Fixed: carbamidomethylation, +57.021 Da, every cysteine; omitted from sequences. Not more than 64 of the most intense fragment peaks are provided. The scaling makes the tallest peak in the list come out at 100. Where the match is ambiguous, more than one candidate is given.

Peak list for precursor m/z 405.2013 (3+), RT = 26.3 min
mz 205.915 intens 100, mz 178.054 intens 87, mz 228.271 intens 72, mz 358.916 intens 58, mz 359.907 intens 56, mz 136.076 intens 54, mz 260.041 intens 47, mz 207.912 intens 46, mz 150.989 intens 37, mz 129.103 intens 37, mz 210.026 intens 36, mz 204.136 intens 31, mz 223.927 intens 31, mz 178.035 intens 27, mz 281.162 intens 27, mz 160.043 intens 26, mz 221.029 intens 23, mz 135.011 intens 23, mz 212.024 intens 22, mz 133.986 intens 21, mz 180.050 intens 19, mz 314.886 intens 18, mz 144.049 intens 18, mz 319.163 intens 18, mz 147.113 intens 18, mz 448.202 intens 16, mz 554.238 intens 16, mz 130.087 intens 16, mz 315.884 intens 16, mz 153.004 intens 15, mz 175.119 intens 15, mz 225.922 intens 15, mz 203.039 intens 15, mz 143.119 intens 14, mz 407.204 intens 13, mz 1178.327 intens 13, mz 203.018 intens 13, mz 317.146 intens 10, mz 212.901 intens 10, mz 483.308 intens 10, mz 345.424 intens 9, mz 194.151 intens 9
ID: RYSM(+15.99)VIEDGK [confident, 99%]
Cleavages seen: 6 of 9 | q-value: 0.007 | Order not fixed by the main ion series: R1-S3, V5-I6
Explained peaks: 136.076: imm Y, 129.103: y1-18, 204.136: y2, 319.163: y3, 147.113: y1, 448.202: y4, 554.238: b4, 130.087: y1-17, 407.204: b3

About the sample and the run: The biological material was derived from Temnothorax nylanderi. The proteins had been digested by trypsin. Instrument: Q Exactive HF; fragmentation: HCD.